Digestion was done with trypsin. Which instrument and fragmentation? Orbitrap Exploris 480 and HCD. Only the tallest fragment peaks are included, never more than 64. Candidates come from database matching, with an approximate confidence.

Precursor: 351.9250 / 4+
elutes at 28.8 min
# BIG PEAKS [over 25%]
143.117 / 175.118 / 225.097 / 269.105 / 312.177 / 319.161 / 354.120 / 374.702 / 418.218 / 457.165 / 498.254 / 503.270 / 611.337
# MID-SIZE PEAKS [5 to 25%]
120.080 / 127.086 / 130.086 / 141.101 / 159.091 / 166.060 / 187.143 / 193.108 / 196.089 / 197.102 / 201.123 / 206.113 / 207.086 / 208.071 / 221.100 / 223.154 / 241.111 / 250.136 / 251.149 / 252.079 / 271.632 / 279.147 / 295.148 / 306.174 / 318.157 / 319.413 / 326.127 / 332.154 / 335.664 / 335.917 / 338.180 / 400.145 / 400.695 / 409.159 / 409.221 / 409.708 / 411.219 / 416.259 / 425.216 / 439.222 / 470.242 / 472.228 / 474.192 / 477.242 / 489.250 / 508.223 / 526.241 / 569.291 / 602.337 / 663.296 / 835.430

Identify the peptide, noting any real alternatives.
MHMGISHLWHR - near certain

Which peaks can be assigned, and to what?
159.091 = immonium W | 175.118 = y1 | 197.102 = internal-SH-28 | 201.123 = internal-IS | 207.086 = internal-SH-18 | 223.154 = internal-HL-28 | 225.097 = internal-SH | 241.111 = a2 | 250.136 = y5(3+) | 251.149 = internal-HL | 269.105 = b2 | 279.147 = y6(3+) | 295.148 = y2-17 | 306.174 = y4(2+) | 312.177 = y2 | 319.161 = y10(4+) | 319.413 = y10(4+) 13C | 326.127 = internal-HMG | 338.180 = internal-ISH | 374.702 = y5(2+) | 400.145 = b3 | 409.708 = y6-17(2+) | 418.218 = y6(2+) | 425.216 = y10(3+) | 457.165 = b4 | 498.254 = y3 | 503.270 = y8(2+) | 611.337 = y4 | 835.430 = y6